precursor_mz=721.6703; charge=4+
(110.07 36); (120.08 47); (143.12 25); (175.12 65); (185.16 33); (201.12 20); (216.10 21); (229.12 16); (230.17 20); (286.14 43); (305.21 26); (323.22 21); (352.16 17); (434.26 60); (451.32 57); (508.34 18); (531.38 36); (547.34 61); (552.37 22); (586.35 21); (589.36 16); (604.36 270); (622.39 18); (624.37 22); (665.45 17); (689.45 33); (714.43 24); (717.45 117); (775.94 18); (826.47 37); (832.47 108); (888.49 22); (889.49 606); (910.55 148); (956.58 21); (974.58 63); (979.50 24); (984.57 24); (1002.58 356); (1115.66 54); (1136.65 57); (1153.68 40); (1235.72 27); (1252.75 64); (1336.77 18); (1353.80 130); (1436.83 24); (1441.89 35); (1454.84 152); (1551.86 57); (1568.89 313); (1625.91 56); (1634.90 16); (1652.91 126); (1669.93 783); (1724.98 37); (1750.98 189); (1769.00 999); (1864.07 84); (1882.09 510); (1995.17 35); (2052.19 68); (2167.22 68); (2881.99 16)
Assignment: (tmtpro)-ELGIDGLIVTNTTVSRPVGLQGALR (0.99)
Modifications: a TMTpro tag on the N-terminus; Calculated monoisotopic mass: 2882.6514 Da; Intensity explained: 90%; Bond coverage: 17 of 24; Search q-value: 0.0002; Observed mass: 2882.652 Da
Peak assignments: 1769.00 [y17] | 1669.93 [y16] | 889.49 [b6] | 1882.09 [y18] | 1002.58 [b7] | 1568.89 [y15] | 604.36 [b3] | 1750.98 [y17-H2O] | 1454.84 [y14] | 910.55 [y9] | 1353.80 [y13] | 1652.91 [y16-NH3] | 717.45 [b4] | 832.47 [b5] | 1864.07 [y18-H2O] | 2052.19 [y20] | 2167.22 [y21] | 175.12 [y1] | 1252.75 [y12] | 974.58 [a7] | 547.34 [b2] | 434.26 [b1] | 1136.65 [y11-NH3] | 1551.86 [y15-NH3] | 1115.66 [b8] | 286.14 [int(GID)] | 1153.68 [y11] | 826.47 [y16-H2O++] | 1995.17 [y19] | 689.45 [a4] | 1235.72 [y12-NH3] | 305.21 [whole tag] | 984.57 [b7-H2O] | 1436.83 [y14-H2O] | 714.43 [y7] | 586.35 [b3-H2O] | 216.10 [int(TN)] | 201.12 [int(VT)] | 775.94 [y15-H2O++] | 1336.77 [y13-NH3] | 229.12 [int(ID)]

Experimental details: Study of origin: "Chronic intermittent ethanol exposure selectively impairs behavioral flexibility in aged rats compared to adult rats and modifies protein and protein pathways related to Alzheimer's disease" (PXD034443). Sample source (organism): Rattus norvegicus. Sample conditions: material: hippocampus; time: young adult (8 weeks old at start); tmt mix: ethanol gavage and water gavage rats; fraction: 9. Protein cleavage by trypsin. What were the spectra measured on? Q Exactive HF.